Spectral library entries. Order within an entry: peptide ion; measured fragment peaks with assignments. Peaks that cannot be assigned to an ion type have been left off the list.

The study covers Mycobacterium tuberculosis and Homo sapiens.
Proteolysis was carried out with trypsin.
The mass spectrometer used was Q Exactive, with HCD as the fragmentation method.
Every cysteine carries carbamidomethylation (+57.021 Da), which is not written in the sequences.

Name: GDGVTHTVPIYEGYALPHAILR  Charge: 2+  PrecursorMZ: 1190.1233
1. 110.07:0.166 "immonium H"
2. 136.08:0.063 "immonium Y"
3. 158.09:0.036 "y1-NH3"
4. 175.12:0.104 "y1"
5. 211.12:0.033 "TH-CO internal"
6. 221.10:0.055 "TH-H2O internal"
7. 235.12:0.041 "PH internal"
8. 239.11:0.154 "TH internal"
9. 258.14:0.032 "GVT internal"
10. 288.20:0.034 "y2"
11. 322.15:0.090 "THT-H2O internal"
12. 338.18:0.036 "VTH internal"
13. 340.16:0.061 "THT internal"
14. 395.20:0.034 "GVTH internal"
15. 412.18:0.030 "b5-H2O"
16. 439.23:0.035 "VTHT internal"
17. 539.26:0.081 "a6"
18. 549.24:0.078 "b6-H2O"
19. 567.25:0.137 "b6"
20. 640.30:0.073 "a7"
21. 650.29:0.251 "b7-H2O"
22. 668.30:0.274 "b7"
23. 706.43:0.229 "y6"
24. 739.37:0.086 "a8"
25. 749.35:0.378 "b8-H2O"
26. 767.37:0.232 "b8"
27. 890.55:0.045 "y8"
28. 966.52:0.046 "y17-H2O^2"
29. 977.49:0.034 "b10"
30. 1110.64:0.155 "y10"
31. 1181.12:0.072 "parent-H2O^2"
32. 1181.60:0.033 "parent-NH3^2"
33. 1239.68:0.067 "y11"
34. 1612.88:1.000 "y14"
35. 1711.94:0.150 "y15"
36. 1813.00:0.098 "y16"
Chance of being right: 0.99